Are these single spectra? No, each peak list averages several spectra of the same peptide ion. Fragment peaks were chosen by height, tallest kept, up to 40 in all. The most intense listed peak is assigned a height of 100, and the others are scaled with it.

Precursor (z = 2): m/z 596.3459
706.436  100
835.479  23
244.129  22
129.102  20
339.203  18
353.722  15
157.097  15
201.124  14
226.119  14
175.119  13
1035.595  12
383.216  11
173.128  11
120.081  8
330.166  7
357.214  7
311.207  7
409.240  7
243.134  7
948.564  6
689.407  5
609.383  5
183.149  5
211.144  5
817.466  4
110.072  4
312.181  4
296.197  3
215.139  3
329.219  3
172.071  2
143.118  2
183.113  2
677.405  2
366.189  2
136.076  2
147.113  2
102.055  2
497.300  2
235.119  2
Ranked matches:
1) (carb)-LSLEPLIAHR [0.99]
PTMs: carbamylation on the N-terminus
Elemental formula: C53H90N16O15
Matched intensity: 92%
Bonds covered: 8 of 9
Protein match: Galactitol 1-phosphate 5-dehydrogenase (gatD, P0A9S3)
Position in protein: 311-320
Protein's organism: Escherichia coli
Stretches of unproven order: none
Ions assigned:
102.055: immonium E
110.072: immonium H
129.102: a1+
157.097: b1+
173.128: SL-CO internal
175.119: y1+
183.113: SL-H2O internal
183.149: PL-CO internal
201.124: SL internal
211.144: PL internal
215.139: LE-CO internal
226.119: b2-H2O+
243.134: LE internal
244.129: b2+
312.181: y2+
329.219: a3+
330.166: SLE internal
339.203: b3-H2O+
353.722: y6++
357.214: b3+
366.189: y3-NH3+
383.216: y3+
409.240: y7-H2O++
609.383: y5+
689.407: y6-NH3+
706.436: y6+
817.466: y7-H2O+
835.479: y7+
948.564: y8+
1035.595: y9+

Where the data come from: The sample originates from Escherichia coli. MS/MS fragmentation: HCD.